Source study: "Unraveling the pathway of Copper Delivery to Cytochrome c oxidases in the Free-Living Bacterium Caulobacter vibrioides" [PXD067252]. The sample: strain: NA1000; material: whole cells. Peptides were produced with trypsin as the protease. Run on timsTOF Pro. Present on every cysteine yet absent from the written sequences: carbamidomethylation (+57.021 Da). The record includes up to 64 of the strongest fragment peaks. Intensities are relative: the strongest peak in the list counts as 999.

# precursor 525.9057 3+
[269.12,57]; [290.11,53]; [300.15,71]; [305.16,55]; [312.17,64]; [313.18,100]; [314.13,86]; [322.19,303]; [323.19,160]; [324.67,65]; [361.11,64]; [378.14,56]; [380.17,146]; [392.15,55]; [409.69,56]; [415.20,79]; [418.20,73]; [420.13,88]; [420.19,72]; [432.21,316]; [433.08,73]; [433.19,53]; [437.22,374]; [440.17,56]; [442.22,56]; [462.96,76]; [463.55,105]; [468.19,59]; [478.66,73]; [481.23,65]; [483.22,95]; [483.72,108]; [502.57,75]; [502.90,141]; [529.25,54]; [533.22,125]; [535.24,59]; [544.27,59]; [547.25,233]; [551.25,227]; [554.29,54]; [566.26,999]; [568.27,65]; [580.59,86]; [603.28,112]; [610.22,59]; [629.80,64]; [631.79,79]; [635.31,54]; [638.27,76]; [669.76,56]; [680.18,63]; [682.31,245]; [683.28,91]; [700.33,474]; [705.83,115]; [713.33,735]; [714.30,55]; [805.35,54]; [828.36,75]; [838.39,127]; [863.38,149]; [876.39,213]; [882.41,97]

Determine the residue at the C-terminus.
R, arginine.

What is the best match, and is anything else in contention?
SKTDPGNYFEDFR
Posterior probability: 0.99
Next best: none

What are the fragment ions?
ion	m/z
b3-NH3	300.15
y2-NH3	305.16
internal-TDP	314.13
y2	322.19
internal-FED	392.15
y3-NH3	420.19
b4	432.21
y3	437.22
y4	566.26
b6-H2O	568.27
b7-H2O	682.31
b7	700.33
y5	713.33
b8	863.38
y6	876.39

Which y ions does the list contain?
y2, y3, y4, y5 and y6.

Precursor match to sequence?
Expected m/z 525.9073; deviation -3.1 ppm.

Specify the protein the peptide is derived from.
Dehydrogenase with MaoC-like domain/dehydrogenase with MaoC-like domain (CCNA_03771, A0A0H3CE00), residues 2 to 14.